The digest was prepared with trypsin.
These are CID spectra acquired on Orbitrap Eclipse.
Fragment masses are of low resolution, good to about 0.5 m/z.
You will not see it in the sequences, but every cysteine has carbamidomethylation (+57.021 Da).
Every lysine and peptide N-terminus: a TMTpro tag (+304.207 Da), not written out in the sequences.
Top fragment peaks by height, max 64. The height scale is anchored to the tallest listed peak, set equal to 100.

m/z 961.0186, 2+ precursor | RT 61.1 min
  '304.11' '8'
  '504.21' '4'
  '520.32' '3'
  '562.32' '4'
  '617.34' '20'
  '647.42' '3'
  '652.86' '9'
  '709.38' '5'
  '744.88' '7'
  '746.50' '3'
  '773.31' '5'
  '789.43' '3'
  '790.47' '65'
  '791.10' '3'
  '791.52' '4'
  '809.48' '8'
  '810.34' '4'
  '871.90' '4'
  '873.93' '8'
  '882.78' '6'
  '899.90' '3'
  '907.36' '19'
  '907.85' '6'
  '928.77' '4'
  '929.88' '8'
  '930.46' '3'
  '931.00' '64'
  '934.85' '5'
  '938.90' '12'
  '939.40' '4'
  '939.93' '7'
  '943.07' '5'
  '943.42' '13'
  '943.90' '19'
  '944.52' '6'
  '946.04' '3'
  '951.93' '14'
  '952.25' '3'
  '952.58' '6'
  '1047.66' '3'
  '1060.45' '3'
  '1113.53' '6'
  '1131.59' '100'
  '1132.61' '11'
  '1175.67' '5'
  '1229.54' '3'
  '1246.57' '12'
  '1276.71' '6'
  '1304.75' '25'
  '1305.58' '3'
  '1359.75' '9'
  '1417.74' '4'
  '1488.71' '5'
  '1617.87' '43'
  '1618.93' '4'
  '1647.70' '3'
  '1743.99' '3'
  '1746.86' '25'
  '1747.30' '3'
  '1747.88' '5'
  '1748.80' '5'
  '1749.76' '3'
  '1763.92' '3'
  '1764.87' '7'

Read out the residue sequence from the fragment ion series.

With a charge of 2+, the precursor at m/z 961.0186 amounts to 1920.023 Da as a neutral molecule.

The y series is read from the C-terminus and starts from water plus a proton (19.018):
y2 304.11: +285.09 = possibly E + R, or V + W (order not shown)
y4 504.21: +200.10 = possibly A + E, or L/I + S, or T + V (order not shown)
y5 617.34: +113.13 = L/I
y6 746.50: +129.16 = E
y? 1060.45: +313.95 = possibly Q + W (order not shown)
y? 1131.59: +71.14 = A
y? 1246.57: +114.98 = D
y? 1359.75: +113.18 = L/I
Step from the final y ion to the whole peptide (MH+): 561.28 = possibly A + W, or C(+57.02) + P, or E + Q, or R + T, after taking off the terminal +304.21 (order not shown)

b-ion ladder, read starting at the N-terminus, from a single proton (1.007):
b2 562.32: +561.31 = possibly A + W, or C(+57.02) + P, or E + Q, or R + T, after taking off the terminal +304.21 (order not shown)
b4 790.47: +228.15 = possibly D + L/I, or E + V, or M + P, or N + N (order not shown)
b? 1047.66: +257.19 = possibly A + W, or C(+57.02) + P, or E + Q, or R + T (order not shown)
b? 1175.67: +128.01 = Q
b? 1304.75: +129.08 = E
b? 1417.74: +112.99 = L/I
b? 1488.71: +70.97 = A
b? 1617.87: +129.16 = E
b? 1746.86: +128.99 = E
Between the last b ion and the whole peptide (MH+ - H2O): 156.16 = R

Joining the ladders at b 1047.66 and y 1060.45: 186.07 = possibly W, or A + D, or E + G, or S + V (order not shown)

Sequence with mass gaps: [561.31]LDA[186.07]QELAEER. L stands for leucine or isoleucine, which have the same mass.

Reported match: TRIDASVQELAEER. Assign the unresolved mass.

561.31 = [TMTpro]-TR (calculated 561.356)
186.07 = SV (calculated 186.100)
Whole peptide: calculated 1920.024 Da, measured 1920.023.

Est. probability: 0.99
Fragment matches: 304.11 (y2); 504.21 (y4); 562.32 (b2); 617.34 (y5); 647.42 (a3); 652.86 (b9++); 746.50 (y6); 773.31 (b4-NH3); 790.47 (b4); 809.48 (b12++); 930.46 (b6-H2O); 951.93 (precursor-H2O++); 1047.66 (b7); 1060.45 (y9); 1113.53 (y10-H2O); 1131.59 (y10); 1132.61 (y10 isotope); 1175.67 (b8); 1229.54 (y11-NH3); 1246.57 (y11); 1276.71 (a9); 1304.75 (b9); 1305.58 (b9 isotope); 1359.75 (y12); 1417.74 (b10); 1488.71 (b11); 1617.87 (b12); 1618.93 (b12 isotope); 1746.86 (b13)